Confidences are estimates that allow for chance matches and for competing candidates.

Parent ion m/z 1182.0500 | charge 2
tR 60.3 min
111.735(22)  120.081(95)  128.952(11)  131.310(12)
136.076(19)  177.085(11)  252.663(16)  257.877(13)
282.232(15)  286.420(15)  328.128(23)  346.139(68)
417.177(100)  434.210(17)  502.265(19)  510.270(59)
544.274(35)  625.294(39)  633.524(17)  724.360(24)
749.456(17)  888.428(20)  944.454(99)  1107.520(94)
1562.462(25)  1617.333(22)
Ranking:
1) QSFAIGGSGSSYIYGYVDATYR at M+1 (0.80)
2) Q(deam)SFAIGGSGSSYIYGYVDATYR (0.05)
A deamidated peptide is hard to tell from a heavier isotope of the unmodified one.
From protein: Proteasome subunit beta type-6 (PSMB6, P28072); Location: 157-178; Species: Homo sapiens
Fragment ions for the first candidate:
b4-NH3 417.177
y8 944.454
immonium F 120.081
y9 1107.520
b3-NH3 346.139
y4 510.270
y5 625.294
y6 724.360
immonium Y 136.076
b4 434.210

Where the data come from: organism=Homo sapiens. The proteins underwent trypsin digestion. MS/MS fragmentation: HCD.